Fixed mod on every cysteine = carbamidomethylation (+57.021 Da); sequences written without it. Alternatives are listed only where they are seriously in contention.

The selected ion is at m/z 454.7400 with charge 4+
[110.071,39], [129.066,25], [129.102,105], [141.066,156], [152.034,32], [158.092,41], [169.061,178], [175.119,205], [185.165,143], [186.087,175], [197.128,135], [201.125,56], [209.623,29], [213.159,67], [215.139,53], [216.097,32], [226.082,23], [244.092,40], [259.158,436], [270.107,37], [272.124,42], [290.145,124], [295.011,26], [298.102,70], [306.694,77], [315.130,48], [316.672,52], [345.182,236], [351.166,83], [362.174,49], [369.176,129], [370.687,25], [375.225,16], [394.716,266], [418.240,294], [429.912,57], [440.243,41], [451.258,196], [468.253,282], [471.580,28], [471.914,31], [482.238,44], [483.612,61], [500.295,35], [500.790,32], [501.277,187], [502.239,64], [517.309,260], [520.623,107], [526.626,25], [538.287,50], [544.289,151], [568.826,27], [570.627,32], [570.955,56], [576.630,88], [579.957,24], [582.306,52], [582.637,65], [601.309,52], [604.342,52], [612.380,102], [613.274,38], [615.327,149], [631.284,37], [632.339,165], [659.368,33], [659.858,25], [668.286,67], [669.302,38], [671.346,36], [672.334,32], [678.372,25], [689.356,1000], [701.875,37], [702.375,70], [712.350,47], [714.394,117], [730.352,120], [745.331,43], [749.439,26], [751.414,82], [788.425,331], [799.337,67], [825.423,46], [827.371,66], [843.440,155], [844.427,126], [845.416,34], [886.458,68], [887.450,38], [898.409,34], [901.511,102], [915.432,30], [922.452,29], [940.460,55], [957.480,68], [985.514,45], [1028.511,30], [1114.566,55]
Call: ANEVDRMVLVGDVKDR
Chance of being right: 99%
Also possible: n/a
PTMs: none
Matched intensity: 62%
Observed mass: 1814.931 Da
Order not fixed by the main ion series: R6-M7
Assigned peaks: 158.09 -> a2, 169.06 -> b2-NH3, 175.12 -> y1, 185.17 -> int. VL-CO, 186.09 -> b2, 209.62 -> y3^2, 213.16 -> int. VL, 216.10 -> int. NE-CO, 226.08 -> int. NE-H2O, 244.09 -> int. NE, 259.16 -> y4^2, 272.12 -> int. VGD, 290.15 -> y2, 298.10 -> b3-NH3, 315.13 -> b3, 316.67 -> y5^2, 345.18 -> y6^2, 394.72 -> y7^2, 418.24 -> y3, 429.91 -> y11^3, 451.26 -> y8^2, 468.25 -> y12^3, 500.79 -> y9^2, 501.28 -> y13^3, 517.31 -> y4, 544.29 -> y14^3, 582.31 -> y15^3, 582.64 -> y15^3 M+1, 632.34 -> y5, 671.35 -> y6-H2O, 672.33 -> y6-NH3, 689.36 -> y6, 701.88 -> y12^2, 751.41 -> y13^2, 788.43 -> y7, 799.34 -> b7-NH3, 898.41 -> b8-NH3, 901.51 -> y8, 915.43 -> b8, 1028.51 -> b9

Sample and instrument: Derived from Homo sapiens. The digesting enzyme was trypsin. How were the ions fragmented? By HCD.